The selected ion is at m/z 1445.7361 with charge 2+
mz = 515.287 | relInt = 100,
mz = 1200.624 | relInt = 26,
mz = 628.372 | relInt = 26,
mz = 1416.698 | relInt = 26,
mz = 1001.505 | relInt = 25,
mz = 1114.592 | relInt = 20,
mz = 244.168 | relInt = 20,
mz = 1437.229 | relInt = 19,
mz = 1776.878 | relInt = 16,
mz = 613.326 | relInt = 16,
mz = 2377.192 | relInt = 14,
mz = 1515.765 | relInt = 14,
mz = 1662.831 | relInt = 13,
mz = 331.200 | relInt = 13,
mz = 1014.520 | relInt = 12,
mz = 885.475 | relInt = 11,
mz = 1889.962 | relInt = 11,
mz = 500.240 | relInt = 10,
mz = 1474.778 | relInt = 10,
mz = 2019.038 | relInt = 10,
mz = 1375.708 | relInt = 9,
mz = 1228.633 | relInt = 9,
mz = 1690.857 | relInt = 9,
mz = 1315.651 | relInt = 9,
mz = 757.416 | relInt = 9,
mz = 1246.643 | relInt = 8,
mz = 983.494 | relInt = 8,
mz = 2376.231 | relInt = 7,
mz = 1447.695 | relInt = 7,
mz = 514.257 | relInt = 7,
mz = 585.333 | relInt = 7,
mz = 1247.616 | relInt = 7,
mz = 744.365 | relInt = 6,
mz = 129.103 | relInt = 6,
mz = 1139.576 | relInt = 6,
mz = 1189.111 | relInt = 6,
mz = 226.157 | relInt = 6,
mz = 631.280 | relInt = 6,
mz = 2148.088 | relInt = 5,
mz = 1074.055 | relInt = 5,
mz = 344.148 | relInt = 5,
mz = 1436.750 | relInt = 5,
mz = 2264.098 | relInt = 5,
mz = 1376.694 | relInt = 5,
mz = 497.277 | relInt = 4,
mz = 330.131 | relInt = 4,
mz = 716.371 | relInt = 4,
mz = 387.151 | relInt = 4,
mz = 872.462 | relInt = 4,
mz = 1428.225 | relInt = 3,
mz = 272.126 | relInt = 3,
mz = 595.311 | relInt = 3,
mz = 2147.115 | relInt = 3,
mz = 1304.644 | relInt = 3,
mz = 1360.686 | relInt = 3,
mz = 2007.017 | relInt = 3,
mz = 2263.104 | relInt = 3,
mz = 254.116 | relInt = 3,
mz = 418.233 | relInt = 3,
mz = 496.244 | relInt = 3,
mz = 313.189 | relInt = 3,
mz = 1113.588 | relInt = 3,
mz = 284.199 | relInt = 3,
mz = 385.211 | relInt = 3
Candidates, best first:
1. GIIDDVMKELNFVTDSVEQELPSSPK: almost certain, 99%
Formula: C126H204N30O45S; Bonds covered: 22 of 25; Protein: Centrosomal protein of 76 kDa (CEP76, Q8TAP6); Protein's organism: Homo sapiens; Residues the ladder does not order: G1-I2, P25-K26
Fragment assignments: y2 244.168, y3 331.200, y4 418.233, y5 515.287, y6 628.372, y7 757.416, y8 885.475, y9 1014.520, y10 1113.588, y11 1200.624, y12 1315.651, y13 1416.698, y14 1515.765, y15 1662.831, y16 1776.878, y17 1889.962, y19 2147.115, y19++ 1074.055, y20++ 1139.576, y21++ 1189.111, y24++ 1360.686, b3 284.199, b5 514.257, b6 613.326, b7 744.365, b8 872.462, b9 1001.505, b10 1114.592, b11 1228.633, b12 1375.708, b13 1474.778, b15 1690.857, b20 2263.104, y1-H2O 129.103, y2-H2O 226.157, y3-H2O 313.189, y5-H2O 497.277, b5-H2O 496.244, b6-H2O 595.311, b9-H2O 983.494, a6 585.333, a7 716.371, precursor-NH3++ 1437.229, int PSS-H2O 254.116, int PSS 272.126, int DDV 330.131, int IDD 344.148, int LPSS 385.211, int EQEL 500.240, b20 iso1 2264.098

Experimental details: Organism(s): Homo sapiens. Protease used: trypsin. The fragments were produced by HCD.